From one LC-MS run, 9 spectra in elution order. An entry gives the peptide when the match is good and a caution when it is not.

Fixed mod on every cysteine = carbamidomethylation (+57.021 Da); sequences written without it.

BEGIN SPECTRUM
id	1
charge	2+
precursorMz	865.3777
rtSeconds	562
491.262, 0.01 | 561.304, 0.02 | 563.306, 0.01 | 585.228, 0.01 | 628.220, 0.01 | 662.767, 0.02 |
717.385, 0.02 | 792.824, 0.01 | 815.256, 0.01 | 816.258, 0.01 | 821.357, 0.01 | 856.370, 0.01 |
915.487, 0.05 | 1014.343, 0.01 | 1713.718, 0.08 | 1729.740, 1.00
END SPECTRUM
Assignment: CHNNECPTGVATQNK (about even, 60%); else other (about even, 40%)
Assigned peaks: 561.304 -> y_5 | 585.228 -> b_10(2+) | 662.767 -> b_12-NH3(2+) | 717.385 -> y_7 | 815.256 -> b_6 | 816.258 -> b_6 iso1 | 856.370 -> p-H2O(2+) | 915.487 -> y_9 | 1729.740 -> p

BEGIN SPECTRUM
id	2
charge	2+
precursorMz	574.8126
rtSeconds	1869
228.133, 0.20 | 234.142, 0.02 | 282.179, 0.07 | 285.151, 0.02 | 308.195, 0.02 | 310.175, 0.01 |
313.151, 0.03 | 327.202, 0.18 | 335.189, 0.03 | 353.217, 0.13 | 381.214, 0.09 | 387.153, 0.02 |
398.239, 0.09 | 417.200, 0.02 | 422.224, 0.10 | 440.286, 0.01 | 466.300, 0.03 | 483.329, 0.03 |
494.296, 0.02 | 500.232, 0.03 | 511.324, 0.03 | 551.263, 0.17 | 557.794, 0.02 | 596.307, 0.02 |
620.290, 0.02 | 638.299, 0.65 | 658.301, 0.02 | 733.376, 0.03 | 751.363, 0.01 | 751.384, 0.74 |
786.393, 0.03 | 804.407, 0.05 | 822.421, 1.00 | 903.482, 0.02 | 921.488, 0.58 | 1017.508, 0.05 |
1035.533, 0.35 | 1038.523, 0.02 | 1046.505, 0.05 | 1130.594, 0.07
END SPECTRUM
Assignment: INVALSESTSK (almost certain, 99%)
Assigned peaks: 228.133 -> b_2 | 234.142 -> y_2 | 310.175 -> b_3-NH3 | 327.202 -> b_3 | 335.189 -> y_3 | 381.214 -> b_4-NH3 | 398.239 -> b_4 | 417.200 -> internal LSES | 422.224 -> y_4 | 483.329 -> a_5 | 494.296 -> b_5-NH3 | 511.324 -> b_5 | 551.263 -> y_5 | 620.290 -> y_6-H2O | 638.299 -> y_6 | 733.376 -> y_7-H2O | 751.384 -> y_7 | 804.407 -> y_8-H2O | 822.421 -> y_8 | 903.482 -> y_9-H2O | 921.488 -> y_9 | 1035.533 -> y_10

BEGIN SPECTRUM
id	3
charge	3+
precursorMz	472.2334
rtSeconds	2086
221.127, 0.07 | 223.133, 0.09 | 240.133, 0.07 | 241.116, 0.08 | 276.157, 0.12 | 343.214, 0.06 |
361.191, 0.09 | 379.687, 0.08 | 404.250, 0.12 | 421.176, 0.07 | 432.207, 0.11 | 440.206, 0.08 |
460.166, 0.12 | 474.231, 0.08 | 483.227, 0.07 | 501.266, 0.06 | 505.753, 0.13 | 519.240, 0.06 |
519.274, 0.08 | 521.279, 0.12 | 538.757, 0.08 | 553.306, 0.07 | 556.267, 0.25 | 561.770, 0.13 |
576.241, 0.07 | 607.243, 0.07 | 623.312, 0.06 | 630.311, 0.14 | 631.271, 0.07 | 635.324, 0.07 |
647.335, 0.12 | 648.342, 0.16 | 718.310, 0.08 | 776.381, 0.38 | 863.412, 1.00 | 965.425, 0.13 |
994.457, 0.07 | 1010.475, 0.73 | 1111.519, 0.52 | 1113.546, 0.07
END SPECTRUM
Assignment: FGVTFSEQDKEK (almost certain, 99%)
Assigned peaks: 276.157 -> y_2 | 379.687 -> y_6-H2O(2+) | 404.250 -> y_3 | 432.207 -> y_7(2+) | 460.166 -> internal SEQD | 501.266 -> y_4-H2O | 505.753 -> y_8(2+) | 519.274 -> y_4 | 556.267 -> y_9(2+) | 561.770 -> b_10-NH3(2+) | 630.311 -> y_5-NH3 | 647.335 -> y_5 | 776.381 -> y_6 | 863.412 -> y_7 | 1010.475 -> y_8 | 1111.519 -> y_9

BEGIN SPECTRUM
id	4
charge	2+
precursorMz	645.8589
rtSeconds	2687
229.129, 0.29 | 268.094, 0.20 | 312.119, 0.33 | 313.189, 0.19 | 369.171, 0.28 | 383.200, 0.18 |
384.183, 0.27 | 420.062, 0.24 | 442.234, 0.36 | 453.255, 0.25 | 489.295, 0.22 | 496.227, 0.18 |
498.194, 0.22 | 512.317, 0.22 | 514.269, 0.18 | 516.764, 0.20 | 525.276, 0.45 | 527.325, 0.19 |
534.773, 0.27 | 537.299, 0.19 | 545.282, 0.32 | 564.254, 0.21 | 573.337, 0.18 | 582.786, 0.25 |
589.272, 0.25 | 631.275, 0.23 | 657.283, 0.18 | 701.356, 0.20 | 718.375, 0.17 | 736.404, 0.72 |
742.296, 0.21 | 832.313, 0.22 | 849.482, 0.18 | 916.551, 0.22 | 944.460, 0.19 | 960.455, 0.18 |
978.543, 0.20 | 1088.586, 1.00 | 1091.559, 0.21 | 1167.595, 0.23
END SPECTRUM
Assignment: IAQELYNQALK (highly likely, 90%)
Assigned peaks: 313.189 -> b_3 | 442.234 -> b_4 | 537.299 -> b_5-H2O | 545.282 -> y_9-NH3(2+) | 573.337 -> y_5 | 701.356 -> b_6-NH3 | 718.375 -> b_6 | 736.404 -> y_6 | 849.482 -> y_7 | 978.543 -> y_8 | 1088.586 -> y_9-H2O

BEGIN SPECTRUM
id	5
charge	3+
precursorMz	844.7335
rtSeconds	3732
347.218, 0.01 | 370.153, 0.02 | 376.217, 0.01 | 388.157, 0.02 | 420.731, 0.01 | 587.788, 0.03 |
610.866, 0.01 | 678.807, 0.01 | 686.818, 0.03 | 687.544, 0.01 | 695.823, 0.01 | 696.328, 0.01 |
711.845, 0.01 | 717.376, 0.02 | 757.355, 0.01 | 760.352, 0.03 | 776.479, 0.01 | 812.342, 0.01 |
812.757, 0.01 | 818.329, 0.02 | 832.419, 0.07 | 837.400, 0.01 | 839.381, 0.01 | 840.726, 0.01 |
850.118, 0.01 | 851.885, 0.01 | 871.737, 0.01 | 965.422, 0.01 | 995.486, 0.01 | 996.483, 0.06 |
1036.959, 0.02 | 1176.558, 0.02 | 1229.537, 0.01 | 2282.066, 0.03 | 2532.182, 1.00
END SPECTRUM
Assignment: YSHGFRSPIEESFYDNAANLSK (highly likely, 90%)
Assigned peaks: 370.153 -> b_3-H2O | 388.157 -> b_3 | 587.788 -> b_10(2+) | 686.818 -> b_12-H2O(2+) | 695.823 -> b_12(2+) | 696.328 -> b_12(2+) iso1 | 717.376 -> y_7 | 760.352 -> b_13-H2O(2+) | 832.419 -> y_8 | 965.422 -> b_16(2+) | 995.486 -> y_9 | 1176.558 -> y_21-NH3(2+) | 2282.066 -> y_20 | 2532.182 -> p

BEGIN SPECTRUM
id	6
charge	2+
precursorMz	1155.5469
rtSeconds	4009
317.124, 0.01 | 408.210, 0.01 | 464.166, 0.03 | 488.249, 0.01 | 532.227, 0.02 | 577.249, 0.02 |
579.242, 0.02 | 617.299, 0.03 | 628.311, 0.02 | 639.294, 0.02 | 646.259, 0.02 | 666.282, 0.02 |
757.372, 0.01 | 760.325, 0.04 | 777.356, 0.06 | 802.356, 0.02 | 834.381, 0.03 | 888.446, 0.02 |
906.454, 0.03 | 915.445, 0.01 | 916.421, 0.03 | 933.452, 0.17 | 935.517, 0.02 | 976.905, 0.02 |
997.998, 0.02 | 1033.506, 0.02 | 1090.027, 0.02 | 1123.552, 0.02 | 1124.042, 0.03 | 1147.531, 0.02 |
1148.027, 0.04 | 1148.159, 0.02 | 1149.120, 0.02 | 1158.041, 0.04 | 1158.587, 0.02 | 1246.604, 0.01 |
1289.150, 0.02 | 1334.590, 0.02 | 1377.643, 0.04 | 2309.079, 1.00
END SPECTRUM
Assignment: MNAM(+15.99)ISLGVPYSAQDVENAQR (highly likely, 85%); else M(+15.99)NAMISLGVPYSAQDVENAQR (less likely, 5%)
Assigned peaks (top candidate): 317.124 -> b_3 | 464.166 -> b_4 | 488.249 -> y_4 | 577.249 -> b_5 | 617.299 -> y_5 | 646.259 -> b_6-H2O | 760.325 -> b_7-NH3 | 777.356 -> b_7 | 834.381 -> b_8 | 915.445 -> b_9-H2O | 916.421 -> b_9-NH3 | 933.452 -> b_9 | 1090.027 -> y_20(2+) | 1123.552 -> p-CH4SO(2+) | 1334.590 -> b_13-NH3 | 1377.643 -> y_12

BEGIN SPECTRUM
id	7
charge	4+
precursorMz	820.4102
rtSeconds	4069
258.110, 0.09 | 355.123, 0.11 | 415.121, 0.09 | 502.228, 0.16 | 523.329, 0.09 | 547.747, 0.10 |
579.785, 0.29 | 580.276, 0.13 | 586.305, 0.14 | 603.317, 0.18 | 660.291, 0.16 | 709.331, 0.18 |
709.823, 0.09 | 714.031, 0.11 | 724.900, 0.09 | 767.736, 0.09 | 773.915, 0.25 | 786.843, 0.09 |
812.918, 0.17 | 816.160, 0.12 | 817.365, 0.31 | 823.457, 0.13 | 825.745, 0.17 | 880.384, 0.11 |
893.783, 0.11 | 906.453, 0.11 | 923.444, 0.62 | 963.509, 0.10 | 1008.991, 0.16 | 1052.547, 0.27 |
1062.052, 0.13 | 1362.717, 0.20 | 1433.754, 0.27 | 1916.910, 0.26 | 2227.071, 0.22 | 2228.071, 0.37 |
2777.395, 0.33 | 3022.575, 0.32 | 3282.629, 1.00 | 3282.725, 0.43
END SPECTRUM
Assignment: GAEMIAHTIKPNVAIVTDVCHDTTTPMIDK (highly likely, 90%)
Assigned peaks: 258.110 -> b_3 | 502.228 -> b_5 | 579.785 -> y_10(2+) | 603.317 -> y_5 | 709.331 -> y_12(2+) | 773.915 -> b_15(2+) | 816.160 -> p-NH3(4+) | 817.365 -> y_14(2+) | 823.457 -> b_16(2+) | 906.453 -> y_8 | 923.444 -> y_16(2+) | 1052.547 -> b_10 | 1362.717 -> b_13 | 1433.754 -> b_14 | 1916.910 -> y_17 | 2227.071 -> y_20 | 2228.071 -> y_20 iso1 | 2777.395 -> y_25

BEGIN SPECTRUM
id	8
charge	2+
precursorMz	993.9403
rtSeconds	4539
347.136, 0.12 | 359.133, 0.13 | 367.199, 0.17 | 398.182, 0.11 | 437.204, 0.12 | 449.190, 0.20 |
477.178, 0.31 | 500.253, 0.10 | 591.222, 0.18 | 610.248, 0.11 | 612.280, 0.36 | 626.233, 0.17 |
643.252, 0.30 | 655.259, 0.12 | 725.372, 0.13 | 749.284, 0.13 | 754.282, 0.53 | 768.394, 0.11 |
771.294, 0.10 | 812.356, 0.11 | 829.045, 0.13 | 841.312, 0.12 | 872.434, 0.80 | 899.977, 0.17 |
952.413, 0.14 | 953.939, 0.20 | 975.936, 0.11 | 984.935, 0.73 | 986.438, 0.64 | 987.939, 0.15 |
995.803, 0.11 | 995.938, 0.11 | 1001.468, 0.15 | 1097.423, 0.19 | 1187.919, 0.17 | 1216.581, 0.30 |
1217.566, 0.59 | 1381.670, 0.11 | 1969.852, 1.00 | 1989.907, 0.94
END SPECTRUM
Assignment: QSMFNYSQEFLNMGYK (highly likely, 90%)
Assigned peaks: 347.136 -> b_3 | 367.199 -> y_3 | 477.178 -> b_4-NH3 | 591.222 -> b_5-NH3 | 612.280 -> y_5 | 725.372 -> y_6 | 754.282 -> b_6-NH3 | 812.356 -> y_13-NH3(2+) | 841.312 -> b_7-NH3 | 872.434 -> y_7 | 984.935 -> p-H2O(2+) | 1001.468 -> y_8 | 1097.423 -> b_9-H2O | 1216.581 -> y_10

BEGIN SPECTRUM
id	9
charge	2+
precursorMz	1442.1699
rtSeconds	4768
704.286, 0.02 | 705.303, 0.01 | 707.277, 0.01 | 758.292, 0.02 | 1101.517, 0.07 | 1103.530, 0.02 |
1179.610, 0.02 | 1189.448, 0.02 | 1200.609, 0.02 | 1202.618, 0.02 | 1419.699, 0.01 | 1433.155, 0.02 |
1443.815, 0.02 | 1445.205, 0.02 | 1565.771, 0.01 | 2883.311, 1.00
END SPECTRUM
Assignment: AQMNCVPGMVTEFAFVPTYTTAEYR (about even, 60%); else other (about even, 40%)
Assigned peaks: 704.286 -> b_6 | 1101.517 -> y_9 | 1200.609 -> y_10 | 1433.155 -> p-H2O(2+) | 1565.771 -> y_13 | 2883.311 -> p

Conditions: Derived from Flavobacterium johnsoniae. Recorded for this sample: medium: CYE medium. Digestion protease: trypsin. Instrument = timsTOF Pro.